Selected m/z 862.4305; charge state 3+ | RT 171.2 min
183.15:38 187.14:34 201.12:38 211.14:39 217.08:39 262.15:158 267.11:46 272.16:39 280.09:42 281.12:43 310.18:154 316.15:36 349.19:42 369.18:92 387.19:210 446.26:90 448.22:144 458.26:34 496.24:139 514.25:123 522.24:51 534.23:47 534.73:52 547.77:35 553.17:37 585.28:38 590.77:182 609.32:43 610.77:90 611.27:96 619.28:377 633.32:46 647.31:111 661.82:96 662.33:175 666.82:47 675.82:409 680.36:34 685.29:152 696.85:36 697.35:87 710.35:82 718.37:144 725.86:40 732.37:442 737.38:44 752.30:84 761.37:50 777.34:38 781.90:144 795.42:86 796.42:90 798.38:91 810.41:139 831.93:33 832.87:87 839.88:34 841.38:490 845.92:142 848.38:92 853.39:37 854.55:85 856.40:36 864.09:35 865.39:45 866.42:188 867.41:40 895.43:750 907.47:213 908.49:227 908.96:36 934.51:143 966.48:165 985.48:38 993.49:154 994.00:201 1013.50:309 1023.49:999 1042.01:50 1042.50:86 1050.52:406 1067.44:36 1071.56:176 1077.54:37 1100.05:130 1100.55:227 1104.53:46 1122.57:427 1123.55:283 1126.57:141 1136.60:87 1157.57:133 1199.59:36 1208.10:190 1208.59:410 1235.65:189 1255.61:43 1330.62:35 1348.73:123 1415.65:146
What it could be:
1. AVTDVNGDGRHDLLVGAPLYMESR (almost certain, 99%)
PTMs: none | Molecular formula: C110H177N33O37S | Measured neutral mass: 2584.270 Da | Residues the ladder does not order: A1-V2, G7-D8, G9-R10, H11-D12, M21-E22, S23-R24
Assignments: {"internal-PL-CO": 183.15, "internal-VT": 201.12, "internal-PL": 211.14, "internal-TD": 217.08, "y2": 262.15, "b3": 272.16, "internal-VTD": 316.15, "b4-H2O": 369.18, "b4": 387.19, "y7++": 448.22, "y4": 522.24, "y11-H2O++": 609.32, "b12-NH3++": 610.77, "b12-NH3++ isotope": 611.27, "b12++": 619.28, "b13-H2O++": 666.82, "b13++": 675.82, "y5": 685.29, "b14++": 732.37, "b15++": 781.90, "y6": 798.38, "b16++": 810.41, "b17++": 845.92, "y7": 895.43, "y16++": 907.47, "y8": 966.48, "b10": 985.48, "y18++": 993.49, "y9": 1023.49, "y19-NH3++": 1042.01, "y19-NH3++ isotope": 1042.50, "y19++": 1050.52, "y20++": 1100.05, "y20++ isotope": 1100.55, "b11-H2O": 1104.53, "y10": 1122.57, "y21++": 1157.57, "y22-NH3++": 1199.59, "y22++": 1208.10, "y11": 1235.65, "y12": 1348.73}

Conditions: The analysed material came from Homo sapiens. Sample conditions: material: peripheral blood mononuclear cell nuclear extract; treatment: none (nuclear proteome); extract: nuclear extract, FASP digest; method: label-free, UPS2 spike-in. The fragmentation method was HCD.